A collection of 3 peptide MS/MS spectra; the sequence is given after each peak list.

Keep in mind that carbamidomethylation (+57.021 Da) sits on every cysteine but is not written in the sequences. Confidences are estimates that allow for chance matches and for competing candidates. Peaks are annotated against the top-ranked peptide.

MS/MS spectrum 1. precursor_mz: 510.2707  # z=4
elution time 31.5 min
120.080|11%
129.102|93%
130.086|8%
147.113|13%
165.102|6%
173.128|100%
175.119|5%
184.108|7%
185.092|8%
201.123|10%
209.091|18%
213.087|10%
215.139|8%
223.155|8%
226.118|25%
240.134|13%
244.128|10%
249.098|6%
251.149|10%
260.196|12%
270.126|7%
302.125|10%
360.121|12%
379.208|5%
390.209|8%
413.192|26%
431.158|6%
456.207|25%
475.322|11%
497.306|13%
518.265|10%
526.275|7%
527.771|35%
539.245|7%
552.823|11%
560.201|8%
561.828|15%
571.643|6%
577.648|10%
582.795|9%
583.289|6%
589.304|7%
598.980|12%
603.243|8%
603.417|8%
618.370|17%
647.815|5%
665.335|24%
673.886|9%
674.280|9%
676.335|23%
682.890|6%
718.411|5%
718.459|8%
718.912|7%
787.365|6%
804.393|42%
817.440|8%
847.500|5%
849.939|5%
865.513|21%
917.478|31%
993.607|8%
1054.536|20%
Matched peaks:
| m/z | ion |
|---|---|
| 147.113 | y1 +K |
| 260.196 | y2 +L |
| 475.322 | y4 +SK |
| 603.417 | y5 +K |
| 865.513 | y7 +FD |
| 993.607 | y8 +K |
| 497.306 | y8++ |
| 561.828 | y9++ +E |
| 618.370 | y10++ +I |
| 682.890 | y11++ +E |
| 718.411 | y12++ +A |
| 598.980 | y15+++ +PDM[Oxidation] |
| 244.128 | b2 +DK |
| 456.207 | b4 +PD |
| 603.243 | b5 +M[Oxidation] |
| 302.125 | b5++ |
| 674.280 | b6 +A |
| 129.102 | y1-H2O |
| 130.086 | y1-NH3 |
| 847.500 | y7-H2O |
| 552.823 | y9-H2O++ |
| 673.886 | y11-H2O++ |
| 226.118 | b2-H2O |
| 539.245 | b5-CH4SO |
| 360.121 | internal PDM[Oxidation] |
| 431.158 | internal PDM[Oxidation]A |
| 560.201 | internal PDM[Oxidation]AE |
| 120.080 | imm. F |
| 718.912 | y12++ iso1 |
Suggested sequence: DKPDM[Oxidation]AEIEKFDKSKLK
Est. probability: 0.99

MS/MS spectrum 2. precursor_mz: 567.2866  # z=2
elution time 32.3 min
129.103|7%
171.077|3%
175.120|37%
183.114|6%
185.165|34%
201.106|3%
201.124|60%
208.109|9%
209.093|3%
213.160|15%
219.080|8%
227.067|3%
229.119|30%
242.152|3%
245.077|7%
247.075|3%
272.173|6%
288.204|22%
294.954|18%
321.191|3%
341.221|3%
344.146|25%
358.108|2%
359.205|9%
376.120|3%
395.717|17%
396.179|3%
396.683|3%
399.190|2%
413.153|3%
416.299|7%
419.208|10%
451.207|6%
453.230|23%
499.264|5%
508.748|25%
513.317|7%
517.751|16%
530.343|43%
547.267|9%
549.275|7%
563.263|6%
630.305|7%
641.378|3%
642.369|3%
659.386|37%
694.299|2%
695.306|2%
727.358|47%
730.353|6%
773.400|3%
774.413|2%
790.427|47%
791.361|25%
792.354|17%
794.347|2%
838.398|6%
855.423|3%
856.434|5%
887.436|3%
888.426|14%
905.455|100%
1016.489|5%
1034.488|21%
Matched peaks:
| m/z | ion |
|---|---|
| 175.120 | y1 +R |
| 288.204 | y2 +I |
| 416.299 | y3 +K |
| 530.343 | y4 +N |
| 659.386 | y5 +E |
| 790.427 | y6 +M |
| 395.717 | y6++ |
| 905.455 | y7 +D |
| 453.230 | y7++ |
| 1034.488 | y8 +E |
| 517.751 | y8++ |
| 229.119 | b2 +VE |
| 344.146 | b3 +D |
| 513.317 | y4-NH3 |
| 641.378 | y5-H2O |
| 321.191 | y5-H2O++ |
| 773.400 | y6-NH3 |
| 887.436 | y7-H2O |
| 888.426 | y7-NH3 |
| 1016.489 | y8-H2O |
| 508.748 | y8-H2O++ |
| 201.124 | a2 |
| 219.080 | internal DM-CO |
| 227.067 | internal ED-H2O |
| 245.077 | internal ED |
| 247.075 | internal DM |
| 358.108 | internal EDM-H2O |
| 376.120 | internal EDM |
Suggested sequence: VEDMENKIR
Est. probability: 0.99
Probable second peptide in the scan: VIQPM[Oxidation]GMSPR (2+, m/z 566.29): b2 213.160, y2 272.173, b3 341.221, y3 359.205, y5 547.267, y6 694.299, y7 791.361

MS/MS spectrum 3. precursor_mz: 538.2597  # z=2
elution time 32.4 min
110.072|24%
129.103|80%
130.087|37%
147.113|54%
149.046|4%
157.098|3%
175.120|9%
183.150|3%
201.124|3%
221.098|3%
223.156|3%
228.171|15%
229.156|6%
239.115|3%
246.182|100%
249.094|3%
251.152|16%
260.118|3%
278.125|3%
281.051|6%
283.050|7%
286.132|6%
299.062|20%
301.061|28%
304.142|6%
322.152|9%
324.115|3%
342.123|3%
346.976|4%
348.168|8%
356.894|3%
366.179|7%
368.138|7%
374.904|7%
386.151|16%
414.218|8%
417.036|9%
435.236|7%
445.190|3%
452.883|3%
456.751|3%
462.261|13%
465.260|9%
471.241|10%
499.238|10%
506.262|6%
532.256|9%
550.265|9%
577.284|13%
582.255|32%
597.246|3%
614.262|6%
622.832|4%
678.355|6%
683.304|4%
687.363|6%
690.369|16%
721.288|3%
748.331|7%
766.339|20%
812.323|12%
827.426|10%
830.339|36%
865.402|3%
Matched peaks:
| m/z | ion |
|---|---|
| 147.113 | y1 +K |
| 246.182 | y2 +V |
| 462.261 | y4 +TD |
| 577.284 | y5 +D |
| 690.369 | y6 +L |
| 827.426 | y7 +H |
| 414.218 | y7++ |
| 249.094 | b2 +M[Oxidation]T |
| 386.151 | b3 +H |
| 499.238 | b4 +L |
| 614.262 | b5 +D |
| 830.339 | b7 +TD |
| 129.103 | y1-H2O |
| 130.087 | y1-NH3 |
| 228.171 | y2-H2O |
| 229.156 | y2-NH3 |
| 322.152 | b3-CH4SO |
| 368.138 | b3-H2O |
| 435.236 | b4-CH4SO |
| 550.265 | b5-CH4SO |
| 766.339 | b7-CH4SO |
| 812.323 | b7-H2O |
| 221.098 | a2 |
| 471.241 | a4 |
| 506.262 | parent-CH4SO++ |
| 223.156 | internal HL-CO |
| 239.115 | internal TH |
| 251.152 | internal HL |
| 366.179 | internal HLD |
| 110.072 | imm. H |
Suggested sequence: M[Oxidation]THLDTDVK
Est. probability: 0.99

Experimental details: The biological material was derived from Homo sapiens. Precursors were fragmented using HCD.